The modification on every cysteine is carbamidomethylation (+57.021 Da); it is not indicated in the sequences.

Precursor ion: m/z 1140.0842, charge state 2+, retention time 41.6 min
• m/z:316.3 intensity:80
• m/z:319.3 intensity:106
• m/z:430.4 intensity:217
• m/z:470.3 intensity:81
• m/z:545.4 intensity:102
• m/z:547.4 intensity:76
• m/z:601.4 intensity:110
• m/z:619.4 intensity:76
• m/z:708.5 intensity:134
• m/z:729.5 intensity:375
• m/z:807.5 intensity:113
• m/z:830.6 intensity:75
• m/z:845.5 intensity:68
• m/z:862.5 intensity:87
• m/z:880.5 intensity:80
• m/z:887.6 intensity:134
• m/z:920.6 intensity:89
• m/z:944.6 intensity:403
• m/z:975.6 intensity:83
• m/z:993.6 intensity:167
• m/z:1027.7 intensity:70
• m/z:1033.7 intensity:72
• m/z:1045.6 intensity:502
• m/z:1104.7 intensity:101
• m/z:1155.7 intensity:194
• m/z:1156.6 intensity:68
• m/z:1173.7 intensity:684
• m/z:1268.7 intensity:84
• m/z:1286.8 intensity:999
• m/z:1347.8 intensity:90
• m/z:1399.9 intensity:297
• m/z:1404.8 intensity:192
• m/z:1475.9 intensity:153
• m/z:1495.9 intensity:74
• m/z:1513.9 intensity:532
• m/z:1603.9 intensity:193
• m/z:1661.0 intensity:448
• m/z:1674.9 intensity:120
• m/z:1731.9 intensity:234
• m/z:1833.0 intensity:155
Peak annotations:
319.3 y3
545.4 y5
729.5 y7
830.6 y8
887.6 y9
944.6 y10
1045.6 y11
1173.7 y12
1286.8 y13
1399.9 y14
1513.9 y15
1661.0 y16
1731.9 y17
1833.0 y18
316.3 b3
619.4 b6
880.5 b8
993.6 b9
1027.7 y11-H2O
1155.7 y12-H2O
1268.7 y13-H2O
1495.9 y15-H2O
601.4 b6-H2O
862.5 b8-H2O
975.6 b9-H2O
First choice: SDLMTAFNIIQTGGTPSLISGR
Confidence: 99%
Elemental formula: C98H163N27O33S; Theoretical neutral mass: 2278.1627 Da; Mass error: -3.9 ppm; Intensity explained: 78%; Bond coverage: 15 of 21; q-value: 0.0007; Order not shown by the fragments: S1-L3, P16-S17, S20-R22

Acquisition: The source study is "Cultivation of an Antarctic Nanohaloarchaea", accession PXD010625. The peptides come from proteins digested with trypsin. Tandem mass spectra were obtained on Orbitrap Fusion Lumos. Fragment masses are of low resolution, good to about 0.5 m/z.